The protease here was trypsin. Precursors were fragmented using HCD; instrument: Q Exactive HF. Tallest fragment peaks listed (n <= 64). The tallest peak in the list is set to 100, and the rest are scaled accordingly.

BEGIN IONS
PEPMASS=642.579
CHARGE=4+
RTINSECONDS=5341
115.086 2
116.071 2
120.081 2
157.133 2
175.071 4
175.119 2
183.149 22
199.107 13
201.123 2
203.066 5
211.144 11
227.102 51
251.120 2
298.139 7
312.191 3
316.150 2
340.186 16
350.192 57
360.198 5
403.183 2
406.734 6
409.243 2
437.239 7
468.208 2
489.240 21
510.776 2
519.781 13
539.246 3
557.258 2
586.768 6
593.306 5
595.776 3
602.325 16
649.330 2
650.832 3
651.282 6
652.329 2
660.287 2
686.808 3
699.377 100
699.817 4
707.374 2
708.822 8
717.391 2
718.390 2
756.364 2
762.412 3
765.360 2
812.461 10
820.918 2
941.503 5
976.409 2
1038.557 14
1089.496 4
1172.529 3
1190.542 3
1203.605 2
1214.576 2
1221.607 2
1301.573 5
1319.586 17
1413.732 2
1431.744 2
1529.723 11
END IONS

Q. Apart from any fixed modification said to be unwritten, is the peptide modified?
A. Yes, report phosphorylation on T5.

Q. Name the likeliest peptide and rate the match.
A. DSLST[+79.9663]ALAHLTEPLPELPIEQGR
Estimated probability: 90%
Alternatives: DSLS[+79.9663]TALAHLTEPLPELPIEQGR (prob. 5%)
The site of the modification is ambiguous.

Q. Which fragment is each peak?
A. 175.071 (a2), 175.119 (y1), 183.149 (internal PL-CO), 199.107 (internal EP-CO), 201.123 (internal SL), 203.066 (b2), 211.144 (internal PL), 227.102 (internal EP), 298.139 (b3-H2O), 316.150 (b3), 340.186 (internal EPL), 350.192 (y6 2+), 360.198 (y3), 403.183 (b4), 406.734 (y7 2+), 437.239 (internal EPLP), 489.240 (y4), 510.776 (y9-H2O 2+), 519.781 (y9 2+), 557.258 (b6-H3PO4), 586.768 (b11-H2O 2+), 595.776 (b11 2+), 602.325 (y5), 699.377 (y6), 699.817 (b13-H2O 2+), 708.822 (b13 2+), 756.364 (b14-H2O 2+), 765.360 (b14 2+), 812.461 (y7), 941.503 (y8), 976.409 (b9), 1038.557 (y9), 1089.496 (b10), 1172.529 (b11-H2O), 1190.542 (b11), 1221.607 (b12-H3PO4), 1301.573 (b12-H2O), 1319.586 (b12), 1431.744 (b14-H3PO4), 1529.723 (b14)

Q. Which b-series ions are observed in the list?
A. b2, b3, b4, b9, b10, b11, b12, b13 and b14.

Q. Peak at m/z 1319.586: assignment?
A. Ion: b12. m/z: 1319.586. Corresponds to the first 12 residues (DSLSTALAHLTE), charge 1+.

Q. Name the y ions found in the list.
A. y1, y3, y4, y5, y6, y7, y8 and y9.

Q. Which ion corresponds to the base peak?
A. The ion observed at m/z 699.377 is y6. It represents the last 6 residues (PIEQGR), charge 1+.